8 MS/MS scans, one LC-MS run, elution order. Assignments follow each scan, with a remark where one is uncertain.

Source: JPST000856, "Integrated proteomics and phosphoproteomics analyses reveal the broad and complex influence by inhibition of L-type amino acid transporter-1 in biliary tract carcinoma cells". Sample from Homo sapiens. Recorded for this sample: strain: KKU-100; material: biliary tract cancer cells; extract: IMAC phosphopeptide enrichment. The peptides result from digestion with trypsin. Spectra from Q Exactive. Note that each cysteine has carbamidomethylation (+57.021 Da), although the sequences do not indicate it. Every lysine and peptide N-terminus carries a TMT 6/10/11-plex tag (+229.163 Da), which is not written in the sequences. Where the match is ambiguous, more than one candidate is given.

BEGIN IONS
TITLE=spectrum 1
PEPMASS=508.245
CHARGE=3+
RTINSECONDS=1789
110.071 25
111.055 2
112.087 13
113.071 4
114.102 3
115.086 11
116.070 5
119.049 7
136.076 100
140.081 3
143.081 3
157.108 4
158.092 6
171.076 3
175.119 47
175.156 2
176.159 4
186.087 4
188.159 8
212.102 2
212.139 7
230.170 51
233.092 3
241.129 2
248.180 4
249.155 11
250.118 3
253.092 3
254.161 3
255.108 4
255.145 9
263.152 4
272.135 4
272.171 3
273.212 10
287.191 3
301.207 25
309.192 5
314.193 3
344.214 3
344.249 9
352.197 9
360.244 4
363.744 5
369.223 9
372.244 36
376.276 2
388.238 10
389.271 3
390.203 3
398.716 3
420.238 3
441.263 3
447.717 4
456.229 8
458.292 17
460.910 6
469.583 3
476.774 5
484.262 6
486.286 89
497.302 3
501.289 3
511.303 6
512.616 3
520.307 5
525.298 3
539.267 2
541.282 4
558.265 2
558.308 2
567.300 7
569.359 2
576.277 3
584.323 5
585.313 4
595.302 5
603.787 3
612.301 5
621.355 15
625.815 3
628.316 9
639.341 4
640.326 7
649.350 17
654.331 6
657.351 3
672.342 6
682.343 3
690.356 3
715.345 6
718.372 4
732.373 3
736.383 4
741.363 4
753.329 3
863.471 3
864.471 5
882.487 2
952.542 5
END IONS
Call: AANYSSTS(ph)TRR
Match probability: 0.40
Alternative assignments: AANYSSTST(ph)RR (confidence 0.30); AANYSST(ph)STRR (confidence 0.10); AANYSS(ph)TSTRR (confidence 0.10)
Assigned peaks for the leading candidate: 112.087: imm R-NH3, 136.076: imm Y, 157.108: y1-H2O, 158.092: y1-NH3, 175.119: y1, 186.087: internal AN, 230.170: whole tag, 273.212: a1, 301.207: b1, 314.193: y2-NH3, 344.249: a2, 372.244: b2, 458.292: a3, 486.286: b3, 501.289: y4-H3PO4, 621.355: a4, 625.815: b10-H3PO4²⁺, 649.350: b4, 718.372: b5-H2O, 736.383: b5

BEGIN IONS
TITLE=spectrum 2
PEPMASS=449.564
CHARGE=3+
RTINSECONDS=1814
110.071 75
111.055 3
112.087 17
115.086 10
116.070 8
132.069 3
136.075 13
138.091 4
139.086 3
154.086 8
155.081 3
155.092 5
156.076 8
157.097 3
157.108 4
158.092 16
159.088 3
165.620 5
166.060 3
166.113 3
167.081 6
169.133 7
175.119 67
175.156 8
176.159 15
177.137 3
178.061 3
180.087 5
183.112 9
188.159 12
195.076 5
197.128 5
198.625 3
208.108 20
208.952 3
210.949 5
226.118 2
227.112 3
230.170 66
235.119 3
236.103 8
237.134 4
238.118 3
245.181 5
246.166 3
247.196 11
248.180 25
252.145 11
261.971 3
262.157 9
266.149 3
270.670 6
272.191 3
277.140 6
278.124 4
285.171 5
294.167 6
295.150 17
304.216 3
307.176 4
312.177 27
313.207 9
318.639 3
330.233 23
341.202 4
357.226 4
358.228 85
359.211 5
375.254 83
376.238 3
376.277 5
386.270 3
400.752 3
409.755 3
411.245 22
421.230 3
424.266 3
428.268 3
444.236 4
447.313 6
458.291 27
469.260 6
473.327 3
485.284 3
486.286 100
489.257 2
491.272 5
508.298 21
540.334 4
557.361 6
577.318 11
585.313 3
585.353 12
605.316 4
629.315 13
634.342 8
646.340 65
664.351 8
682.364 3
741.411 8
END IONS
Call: QQVSS(ph)PVHR
Match probability: 0.85
Alternative assignments: QQVS(ph)SPVHR (confidence 0.10)
Mods: phosphorylation on S5 | Elemental formula: C51[13C]4H93N17[15N]O19P | Calculated monoisotopic mass: 1345.6707 Da | Explained intensity: 54% | Stretches of unproven order: S4-S5
Assigned peaks for the leading candidate: 110.071: imm H, 112.087: imm R-NH3, 157.108: y1-H2O, 158.092: y1-NH3, 169.133: internal PV-CO, 175.119: y1, 197.128: internal PV, 230.170: whole tag, 237.134: internal VH, 294.167: y2-H2O, 295.150: y2-NH3, 312.177: y2, 330.233: a1, 358.228: b1, 411.245: y3, 458.291: a2, 469.260: b2-NH3, 486.286: b2, 491.272: y4-NH3, 508.298: y4, 557.361: a3, 577.318: y5-H3PO4, 585.353: b3, 664.351: y6-H3PO4, 741.411: b5-H3PO4

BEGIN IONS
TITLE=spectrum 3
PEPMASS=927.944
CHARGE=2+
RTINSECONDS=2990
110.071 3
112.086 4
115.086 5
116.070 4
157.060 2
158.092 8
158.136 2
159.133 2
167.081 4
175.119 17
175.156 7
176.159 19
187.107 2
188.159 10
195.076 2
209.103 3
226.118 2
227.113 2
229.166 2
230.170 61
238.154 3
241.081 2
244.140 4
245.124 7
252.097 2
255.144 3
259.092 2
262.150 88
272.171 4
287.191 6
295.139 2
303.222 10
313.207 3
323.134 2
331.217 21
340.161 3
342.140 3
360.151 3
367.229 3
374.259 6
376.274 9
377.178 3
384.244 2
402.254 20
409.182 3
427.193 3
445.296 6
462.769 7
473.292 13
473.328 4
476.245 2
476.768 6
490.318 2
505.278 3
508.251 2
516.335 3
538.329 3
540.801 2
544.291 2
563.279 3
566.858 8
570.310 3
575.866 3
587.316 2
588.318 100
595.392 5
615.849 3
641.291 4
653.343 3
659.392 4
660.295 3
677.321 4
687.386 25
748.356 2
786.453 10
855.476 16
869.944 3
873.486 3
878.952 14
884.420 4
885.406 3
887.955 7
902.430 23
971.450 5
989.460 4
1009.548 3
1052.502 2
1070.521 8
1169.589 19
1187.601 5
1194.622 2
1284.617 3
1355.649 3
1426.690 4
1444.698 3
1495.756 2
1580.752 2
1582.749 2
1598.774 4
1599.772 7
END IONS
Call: TAADVVS(ph)PGANSVDSR
Match probability: 0.99
Alternative assignments: nothing close
Mods: phosphorylation on S7 | Elemental formula: C70[13C]4H125N21[15N]O31P | Calculated monoisotopic mass: 1853.8723 Da | Explained intensity: 72% | Stretches of unproven order: P8-G9
Assigned peaks: 112.086: imm R-NH3, 158.092: y1-NH3, 175.119: y1, 187.107: internal SV, 226.118: internal PGA, 230.170: whole tag, 244.140: y2-H2O, 245.124: y2-NH3, 262.150: y2, 303.222: a1, 331.217: b1, 340.161: internal PGAN, 360.151: y3-NH3, 374.259: a2, 377.178: y3, 384.244: b2-H2O, 402.254: b2, 427.193: internal PGANS, 445.296: a3, 473.292: b3, 476.245: y4, 563.279: y5, 570.310: b4-H2O, 588.318: b4, 659.392: a5, 660.295: y6-NH3, 677.321: y6, 687.386: b5, 748.356: y7, 786.453: b6, 855.476: b7-H3PO4, 878.952: precursor-H3PO4²⁺, 884.420: y9-H2O, 885.406: y9-NH3, 902.430: y9, 971.450: y10-H3PO4, 1009.548: b9-H3PO4, 1070.521: y11-H3PO4, 1169.589: y12-H3PO4, 1194.622: b11-H3PO4, 1284.617: y13-H3PO4, 1355.649: y14-H3PO4, 1426.690: y15-H3PO4, 1495.756: b14-H3PO4

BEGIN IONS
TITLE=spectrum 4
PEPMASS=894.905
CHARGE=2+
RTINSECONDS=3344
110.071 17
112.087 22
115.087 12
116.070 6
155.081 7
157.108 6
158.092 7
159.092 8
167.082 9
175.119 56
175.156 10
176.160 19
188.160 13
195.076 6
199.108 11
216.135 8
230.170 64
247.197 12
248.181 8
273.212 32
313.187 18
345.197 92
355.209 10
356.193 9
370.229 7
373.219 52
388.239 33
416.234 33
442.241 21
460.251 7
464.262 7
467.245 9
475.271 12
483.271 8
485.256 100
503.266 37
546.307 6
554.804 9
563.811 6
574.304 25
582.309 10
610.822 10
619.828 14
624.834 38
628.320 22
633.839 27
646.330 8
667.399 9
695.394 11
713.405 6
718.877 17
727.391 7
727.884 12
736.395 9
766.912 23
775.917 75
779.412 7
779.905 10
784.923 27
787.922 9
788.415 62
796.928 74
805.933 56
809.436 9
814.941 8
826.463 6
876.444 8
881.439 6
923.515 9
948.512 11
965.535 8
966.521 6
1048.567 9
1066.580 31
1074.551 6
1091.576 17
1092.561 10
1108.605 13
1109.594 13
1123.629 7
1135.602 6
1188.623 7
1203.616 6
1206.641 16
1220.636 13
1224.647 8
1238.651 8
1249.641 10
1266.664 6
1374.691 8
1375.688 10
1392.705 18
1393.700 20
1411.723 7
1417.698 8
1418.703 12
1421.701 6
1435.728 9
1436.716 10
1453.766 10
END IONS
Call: DAS(ph)PINRWS(ph)PTR
Match probability: 0.90
Alternative assignments: DAS(ph)PINRWSPT(ph)R (confidence 0.05)
Mods: phosphorylation on S3 and phosphorylation on S9 | Elemental formula: C68[13C]4H116N21[15N]O27P2 | Calculated monoisotopic mass: 1787.7960 Da | Explained intensity: 34% | Stretches of unproven order: S3-S9, P10-T11
Assigned peaks for the leading candidate: 112.087: imm R-NH3, 157.108: y1-H2O, 158.092: y1-NH3, 159.092: imm W, 175.119: y1, 230.170: whole tag, 345.197: b1, 355.209: y3-H2O, 356.193: y3-NH3, 373.219: y3, 388.239: a2, 416.234: b2, 442.241: y4-H3PO4, 483.271: b7-H3PO4²⁺, 485.256: b3-H3PO4, 554.804: y9-H3PO4²⁺, 582.309: b4-H3PO4, 628.320: y5-H3PO4, 695.394: b5-H3PO4, 809.436: b6-H3PO4, 965.535: b7-H3PO4, 1108.605: y9-H3PO4

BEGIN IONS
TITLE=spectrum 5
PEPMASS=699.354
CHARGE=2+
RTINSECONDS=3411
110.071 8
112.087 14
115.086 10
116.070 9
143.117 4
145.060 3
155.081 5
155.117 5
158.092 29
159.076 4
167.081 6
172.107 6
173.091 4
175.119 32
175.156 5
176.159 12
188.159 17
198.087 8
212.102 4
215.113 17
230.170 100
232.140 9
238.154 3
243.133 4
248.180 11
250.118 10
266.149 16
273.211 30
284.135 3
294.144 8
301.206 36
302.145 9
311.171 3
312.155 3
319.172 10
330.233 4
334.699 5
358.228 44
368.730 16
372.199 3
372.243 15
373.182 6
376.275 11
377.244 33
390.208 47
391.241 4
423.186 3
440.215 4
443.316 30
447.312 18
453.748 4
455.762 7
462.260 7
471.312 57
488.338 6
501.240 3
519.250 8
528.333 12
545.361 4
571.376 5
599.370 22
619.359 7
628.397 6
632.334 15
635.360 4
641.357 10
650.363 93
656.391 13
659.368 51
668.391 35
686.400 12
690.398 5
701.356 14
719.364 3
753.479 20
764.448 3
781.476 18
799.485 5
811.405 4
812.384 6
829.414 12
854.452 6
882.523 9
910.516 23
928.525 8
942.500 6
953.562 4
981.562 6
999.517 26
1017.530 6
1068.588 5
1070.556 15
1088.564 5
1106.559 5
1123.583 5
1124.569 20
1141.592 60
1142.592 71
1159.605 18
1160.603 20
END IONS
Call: AGLQS(ph)LEASGR
Match probability: 0.99
Alternative assignments: nothing close
Mods: phosphorylation on S5 | Elemental formula: C52[13C]4H98N16[15N]O22P | Calculated monoisotopic mass: 1396.6914 Da | Explained intensity: 52% | Stretches of unproven order: none
Assigned peaks: 112.087: imm R-NH3, 145.060: internal SG, 158.092: y1-NH3, 159.076: internal AS, 175.119: y1, 215.113: y2-NH3, 230.170: whole tag, 232.140: y2, 243.133: internal LE, 273.211: a1, 301.206: b1, 302.145: y3-NH3, 319.172: y3, 330.233: a2, 358.228: b2, 372.199: y4-H2O, 373.182: y4-NH3, 390.208: y4, 443.316: a3, 471.312: b3, 501.240: y5-H2O, 519.250: y5, 571.376: a4, 599.370: b4, 632.334: y6, 650.363: precursor-H3PO4²⁺, 668.391: b5-H3PO4, 701.356: y7-H3PO4, 781.476: b6-H3PO4, 829.414: y8-H3PO4, 910.516: b7-H3PO4, 942.500: y9-H3PO4, 981.562: b8-H3PO4, 999.517: y10-H3PO4, 1068.588: b9-H3PO4

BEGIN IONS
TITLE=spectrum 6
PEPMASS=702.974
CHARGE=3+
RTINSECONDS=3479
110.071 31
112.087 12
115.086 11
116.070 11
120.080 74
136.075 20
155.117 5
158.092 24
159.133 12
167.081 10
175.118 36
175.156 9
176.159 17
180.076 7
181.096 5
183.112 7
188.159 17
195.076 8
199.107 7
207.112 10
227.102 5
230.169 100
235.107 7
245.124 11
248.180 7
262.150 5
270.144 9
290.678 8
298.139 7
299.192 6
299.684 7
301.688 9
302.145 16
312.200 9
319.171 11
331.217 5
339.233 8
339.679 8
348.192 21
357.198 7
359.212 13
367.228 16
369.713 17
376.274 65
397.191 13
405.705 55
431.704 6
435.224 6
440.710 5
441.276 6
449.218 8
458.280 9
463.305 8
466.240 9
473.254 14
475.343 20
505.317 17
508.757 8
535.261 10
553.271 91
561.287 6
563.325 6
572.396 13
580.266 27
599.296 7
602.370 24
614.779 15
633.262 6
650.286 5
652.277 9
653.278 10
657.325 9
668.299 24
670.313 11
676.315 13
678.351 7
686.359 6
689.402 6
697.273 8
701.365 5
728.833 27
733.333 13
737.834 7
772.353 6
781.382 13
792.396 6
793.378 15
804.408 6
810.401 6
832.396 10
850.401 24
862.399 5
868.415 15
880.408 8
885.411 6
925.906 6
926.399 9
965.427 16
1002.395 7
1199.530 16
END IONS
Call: HGRDDSFDS(ph)LDSFGSR
Match probability: 0.99
Alternative assignments: nothing close
Mods: phosphorylation on S9 | Elemental formula: C82[13C]4H129N25[15N]O34P | Calculated monoisotopic mass: 2105.9007 Da | Explained intensity: 57% | Stretches of unproven order: G2-R3, F7-D8
Assigned peaks: 110.071: imm H, 112.087: imm R-NH3, 120.080: imm F, 158.092: y1-NH3, 175.118: y1, 207.112: internal SF-CO, 230.169: whole tag, 235.107: internal SF, 245.124: y2-NH3, 262.150: y2, 290.678: b3²⁺, 302.145: y3-NH3, 319.171: y3, 339.233: a1, 339.679: b4-NH3²⁺, 348.192: b4²⁺, 367.228: b1, 397.191: b5-NH3²⁺, 405.705: b5²⁺, 440.710: b6-NH3²⁺, 449.218: b6²⁺, 466.240: y4, 535.261: y5-H2O, 553.271: y5, 563.325: b3-NH3, 580.266: b8²⁺, 614.779: b9-H3PO4²⁺, 650.286: y6-H2O, 668.299: y6, 670.313: precursor-H3PO4³⁺, 678.351: b4-NH3, 728.833: b11-H3PO4²⁺, 772.353: b12-H3PO4²⁺, 781.382: y7, 792.396: b5-H2O, 793.378: b5-NH3, 810.401: b5, 850.401: y8-H3PO4, 880.408: b6-NH3, 965.427: y9-H3PO4, 1199.530: y11-H3PO4

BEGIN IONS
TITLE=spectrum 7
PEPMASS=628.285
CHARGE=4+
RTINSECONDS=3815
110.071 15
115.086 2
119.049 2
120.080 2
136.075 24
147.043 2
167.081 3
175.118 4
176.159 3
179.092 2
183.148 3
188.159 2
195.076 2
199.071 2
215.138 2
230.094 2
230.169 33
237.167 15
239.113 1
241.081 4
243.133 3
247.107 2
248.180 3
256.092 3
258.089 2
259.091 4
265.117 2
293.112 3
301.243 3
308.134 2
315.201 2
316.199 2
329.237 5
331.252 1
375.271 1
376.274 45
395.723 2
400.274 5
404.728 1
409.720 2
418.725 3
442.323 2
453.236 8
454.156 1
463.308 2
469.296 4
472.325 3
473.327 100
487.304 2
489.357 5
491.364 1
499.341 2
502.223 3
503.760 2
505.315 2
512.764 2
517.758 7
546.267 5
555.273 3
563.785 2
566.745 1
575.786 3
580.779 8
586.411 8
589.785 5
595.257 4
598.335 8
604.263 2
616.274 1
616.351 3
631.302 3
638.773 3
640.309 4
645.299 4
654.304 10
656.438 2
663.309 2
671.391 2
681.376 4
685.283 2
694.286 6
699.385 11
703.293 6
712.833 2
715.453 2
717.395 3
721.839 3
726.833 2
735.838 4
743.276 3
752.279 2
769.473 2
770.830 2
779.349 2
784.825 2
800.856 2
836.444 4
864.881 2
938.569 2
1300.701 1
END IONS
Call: VASET(ph)HS(ph)EGSEYEELPK
Match probability: 0.70
Alternative assignments: VAS(ph)ETHS(ph)EGSEYEELPK (confidence 0.25)
Assigned peaks for the leading candidate: 110.071: imm H, 136.075: imm Y, 215.138: internal EL-CO, 230.169: whole tag, 237.167: y2²⁺, 241.081: internal EE-H2O, 243.133: internal EL, 259.091: internal EE, 265.117: internal EY-CO, 293.112: internal EY, 301.243: a1, 329.237: b1, 376.274: y1, 400.274: b2, 418.725: b6-H3PO4²⁺, 469.296: b3-H2O, 473.327: y2, 487.304: b3, 502.223: b7-H3PO4²⁺, 566.745: b8-H3PO4²⁺, 586.411: y3, 595.257: b9-H3PO4²⁺, 598.335: b4-H2O, 616.351: b4, 638.773: b10-H3PO4²⁺, 699.385: b5-H3PO4, 703.293: b11-H3PO4²⁺, 715.453: y4, 743.276: b11-H2O²⁺, 752.279: b11²⁺, 779.349: b5-H2O, 784.825: b12-H3PO4²⁺, 836.444: b6-H3PO4

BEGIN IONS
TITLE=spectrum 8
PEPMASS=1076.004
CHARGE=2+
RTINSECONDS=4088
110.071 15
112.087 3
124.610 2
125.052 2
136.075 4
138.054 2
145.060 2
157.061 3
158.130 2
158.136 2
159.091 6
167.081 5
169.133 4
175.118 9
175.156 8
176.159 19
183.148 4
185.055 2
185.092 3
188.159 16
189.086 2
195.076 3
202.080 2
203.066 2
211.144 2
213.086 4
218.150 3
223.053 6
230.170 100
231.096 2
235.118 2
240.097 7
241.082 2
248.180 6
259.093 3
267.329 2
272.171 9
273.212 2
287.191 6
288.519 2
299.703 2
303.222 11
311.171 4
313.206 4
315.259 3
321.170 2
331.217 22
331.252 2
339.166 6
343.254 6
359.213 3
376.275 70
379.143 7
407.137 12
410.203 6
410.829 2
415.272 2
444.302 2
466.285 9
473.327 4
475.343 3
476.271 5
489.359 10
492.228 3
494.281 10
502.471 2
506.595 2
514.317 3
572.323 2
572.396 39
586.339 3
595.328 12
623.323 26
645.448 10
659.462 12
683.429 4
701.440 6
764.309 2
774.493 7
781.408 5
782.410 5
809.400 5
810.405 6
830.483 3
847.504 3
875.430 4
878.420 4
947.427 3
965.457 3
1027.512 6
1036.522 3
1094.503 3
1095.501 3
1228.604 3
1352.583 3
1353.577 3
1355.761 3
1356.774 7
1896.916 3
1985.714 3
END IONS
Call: TYEWS(ph)SEEEEPVK
Match probability: 0.70
Alternative assignments: TYEWSS(ph)EEEEPVK (confidence 0.30)
Assigned peaks for the leading candidate: 136.075: imm Y, 159.091: imm W, 230.170: whole tag, 303.222: a1, 331.217: b1, 376.275: y1, 466.285: a2, 475.343: y2, 476.271: b2-H2O, 494.281: b2, 572.396: y3, 595.328: a3, 623.323: b3, 683.429: y4-H2O, 701.440: y4, 781.408: a4, 809.400: b4, 830.483: y5, 878.420: b5-H3PO4, 965.457: b6-H3PO4, 1094.503: b7-H3PO4, 1095.501: b7-H3PO4 13C, 1352.583: b9-H3PO4, 1353.577: b9-H3PO4 13C